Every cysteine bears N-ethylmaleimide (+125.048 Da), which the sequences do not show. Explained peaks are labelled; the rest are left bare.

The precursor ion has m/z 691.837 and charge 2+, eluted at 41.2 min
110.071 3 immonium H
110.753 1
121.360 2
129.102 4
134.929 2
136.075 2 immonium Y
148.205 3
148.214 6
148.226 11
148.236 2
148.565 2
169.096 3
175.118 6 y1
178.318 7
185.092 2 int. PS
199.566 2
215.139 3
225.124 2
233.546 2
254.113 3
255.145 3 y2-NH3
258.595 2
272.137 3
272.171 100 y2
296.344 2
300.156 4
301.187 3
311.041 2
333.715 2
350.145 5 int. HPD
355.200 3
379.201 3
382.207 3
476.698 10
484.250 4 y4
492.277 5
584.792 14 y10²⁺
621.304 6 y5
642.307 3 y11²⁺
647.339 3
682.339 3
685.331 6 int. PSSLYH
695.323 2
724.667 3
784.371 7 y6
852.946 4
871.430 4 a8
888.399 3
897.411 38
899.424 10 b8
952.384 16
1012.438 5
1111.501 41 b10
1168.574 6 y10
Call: VDPSSLYHPDPR
Match confidence: 99%
PTMs: none
Elemental formula: C61H91N17O20
Theoretical neutral mass: 1381.6626 Da
Explained intensity: 56%
Cleavages seen: 7 of 11
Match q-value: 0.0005

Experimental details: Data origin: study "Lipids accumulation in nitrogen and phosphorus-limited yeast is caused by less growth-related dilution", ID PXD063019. The study covers Yarrowia lipolytica and Rhodotorula toruloides. Digestion enzyme: trypsin. Fragmentation type: HCD.